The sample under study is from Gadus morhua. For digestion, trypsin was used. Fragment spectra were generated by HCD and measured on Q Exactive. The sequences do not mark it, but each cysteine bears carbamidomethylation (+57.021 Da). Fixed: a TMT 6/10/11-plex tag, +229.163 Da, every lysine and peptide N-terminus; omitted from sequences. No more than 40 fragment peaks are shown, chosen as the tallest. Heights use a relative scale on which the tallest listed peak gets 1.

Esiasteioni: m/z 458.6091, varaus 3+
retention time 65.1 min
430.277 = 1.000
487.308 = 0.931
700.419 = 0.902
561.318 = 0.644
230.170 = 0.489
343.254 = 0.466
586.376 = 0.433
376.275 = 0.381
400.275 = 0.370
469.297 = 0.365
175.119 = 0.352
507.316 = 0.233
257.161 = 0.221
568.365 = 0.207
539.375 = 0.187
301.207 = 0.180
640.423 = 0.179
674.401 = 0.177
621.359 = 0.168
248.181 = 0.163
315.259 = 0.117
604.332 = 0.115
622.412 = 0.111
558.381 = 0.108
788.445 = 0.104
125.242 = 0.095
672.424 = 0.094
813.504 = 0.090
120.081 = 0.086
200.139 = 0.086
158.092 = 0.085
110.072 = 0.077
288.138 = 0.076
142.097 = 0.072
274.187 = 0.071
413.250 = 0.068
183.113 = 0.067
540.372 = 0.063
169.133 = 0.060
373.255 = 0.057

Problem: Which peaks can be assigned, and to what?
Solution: 430.28 y4, 487.31 b3, 700.42 b5, 561.32 y5, 230.17 intact tag, 586.38 b4, 400.28 b2, 469.30 b3-18, 175.12 y1, 257.16 y2-17, 568.37 b4-18, 301.21 b1, 674.40 y6, 558.38 a4, 788.45 y7, 672.42 a5, 813.50 b6, 158.09 y1-17, 288.14 internal MGV, 274.19 y2, 413.25 y4-17, 373.26 y3

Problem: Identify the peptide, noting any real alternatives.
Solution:
1. AVSVNLMGVVR: 99%

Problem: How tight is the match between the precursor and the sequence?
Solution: Using the theoretical m/z of 458.6094, one obtains an error of -0.6 ppm.

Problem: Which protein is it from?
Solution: 15-hydroxyprostaglandin dehydrogenase (zgc:56585, A0A8C5ANC7), residues 185 to 195.